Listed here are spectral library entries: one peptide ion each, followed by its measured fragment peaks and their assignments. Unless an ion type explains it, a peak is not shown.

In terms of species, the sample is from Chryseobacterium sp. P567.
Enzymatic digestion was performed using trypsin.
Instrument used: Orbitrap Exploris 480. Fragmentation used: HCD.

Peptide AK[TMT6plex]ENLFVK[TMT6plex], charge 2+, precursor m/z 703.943
- [120.081,0.081] (imm. F)
- [230.170,1.000] (tag ion)
- [376.276,0.889] (y1)
- [429.302,0.241] (b2)
- [475.344,0.384] (y2)
- [530.352,0.068] (a3)
- [558.345,0.202] (b3)
- [622.412,0.349] (y3)
- [668.421,0.095] (y7 2+)
- [672.387,0.317] (b4)
- [694.943,0.079] (p-H2O 2+)
- [695.431,0.222] (p-NH3 2+)
- [735.497,0.109] (y4)
- [757.475,0.220] (a5)
- [785.472,0.368] (b5)
- [849.540,0.229] (y5)
- [904.546,0.169] (a6)
- [932.540,0.488] (b6)
- [960.572,0.061] (y6-H2O)
- [978.580,0.209] (y6)
- [1003.615,0.112] (a7)
- [1031.609,0.465] (b7)
Match confidence: 99%

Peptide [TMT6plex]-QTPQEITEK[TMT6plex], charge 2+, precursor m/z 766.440
- [226.119,0.055] (PQ internal)
- [230.170,1.000] (tag ion)
- [330.234,0.255] (a1)
- [355.161,0.118] (PQE internal)
- [358.229,0.811] (b1)
- [376.276,0.547] (y1)
- [431.281,0.214] (a2)
- [441.266,0.055] (b2-H2O)
- [456.209,0.060] (TPQE internal)
- [459.276,0.768] (b2)
- [505.319,0.143] (y2)
- [537.307,0.075] (y7 2+)
- [606.366,0.384] (y3)
- [656.396,0.052] (a4)
- [684.383,0.104] (b4)
- [719.448,0.289] (y4)
- [757.435,0.281] (p-H2O 2+)
- [757.931,0.336] (p-NH3 2+)
- [785.440,0.046] (a5)
- [813.429,0.270] (b5)
- [848.491,0.143] (y5)
- [898.523,0.042] (a6)
- [926.511,0.131] (b6)
- [959.529,0.056] (y6-NH3)
- [976.551,0.080] (y6)
- [1027.557,0.089] (b7)
- [1055.589,0.056] (y7-H2O)
- [1073.603,0.964] (y7)
- [1156.607,0.147] (b8)
- [1174.646,0.383] (y8)
Match confidence: 99%

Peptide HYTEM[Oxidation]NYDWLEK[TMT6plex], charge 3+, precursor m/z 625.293
- [110.071,0.280] (imm. H)
- [136.076,0.457] (imm. Y)
- [159.092,0.785] (imm. W)
- [215.139,0.039] (LE-CO internal)
- [230.170,0.239] (tag ion)
- [243.134,0.030] (LE internal)
- [273.134,0.093] (a2)
- [274.119,0.052] (DW-CO internal)
- [279.097,0.027] (YD internal)
- [301.129,0.199] (b2)
- [302.113,0.034] (DW internal)
- [339.632,0.031] (b5 2+)
- [376.276,0.497] (y1)
- [402.176,0.063] (b3)
- [487.308,0.105] (y2-H2O)
- [505.318,1.000] (y2)
- [513.208,0.044] (b4-H2O)
- [531.220,0.130] (b4)
- [618.402,0.427] (y3)
- [678.255,0.122] (b5)
- [728.300,0.040] (b6-CH4SO)
- [792.298,0.126] (b6)
- [804.480,0.184] (y4)
- [919.505,0.107] (y5)
- [955.359,0.029] (b7)
- [1006.384,0.091] (b8-CH4SO)
- [1070.389,0.164] (b8)
Match confidence: 99%

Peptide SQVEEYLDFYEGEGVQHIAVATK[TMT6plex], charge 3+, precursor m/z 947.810
- [110.071,0.063] (imm. H)
- [120.081,0.067] (imm. F)
- [136.076,0.171] (imm. Y)
- [188.103,0.032] (a2)
- [198.087,0.041] (b2-H2O)
- [199.071,0.086] (b2-NH3)
- [201.123,0.051] (VE-CO internal)
- [216.098,1.000] (b2)
- [229.118,0.148] (VE internal)
- [230.170,0.124] (tag ion)
- [241.082,0.034] (EE-H2O internal)
- [259.092,0.118] (EE internal)
- [263.102,0.035] (DF internal)
- [265.118,0.038] (EY-CO internal)
- [293.113,0.080] (EY internal)
- [297.155,0.032] (b3-H2O)
- [315.166,0.222] (b3)
- [358.161,0.145] (VEE internal)
- [376.187,0.035] (LDF internal)
- [376.276,0.175] (y1)
- [392.181,0.074] (YLD internal)
- [404.145,0.051] (EEY-H2O internal)
- [422.156,0.060] (EEY internal)
- [426.198,0.051] (b4-H2O)
- [427.181,0.044] (b4-NH3)
- [444.208,0.101] (b4)
- [477.323,0.233] (y2)
- [484.808,0.056] (y7 2+)
- [521.225,0.060] (VEEY internal)
- [548.360,0.446] (y3)
- [573.251,0.066] (b5)
- [626.882,0.060] (y10 2+)
- [647.428,0.271] (y4)
- [718.465,0.796] (y5)
- [719.914,0.130] (y12 2+)
- [736.313,0.036] (b6)
- [775.429,0.039] (y13-H2O 2+)
- [784.434,0.077] (y13 2+)
- [831.548,0.327] (y6)
- [865.966,0.112] (y14 2+)
- [939.500,0.112] (y15 2+)
- [968.608,0.289] (y7)
- [997.014,0.137] (y16 2+)
- [1053.555,0.108] (y17 2+)
- [1079.643,0.055] (y8-NH3)
- [1096.666,0.148] (y8)
- [1135.089,0.056] (y18 2+)
- [1252.758,0.090] (y10)
- [1438.824,0.071] (y12)
- [1567.865,0.046] (y13)
Match confidence: 99%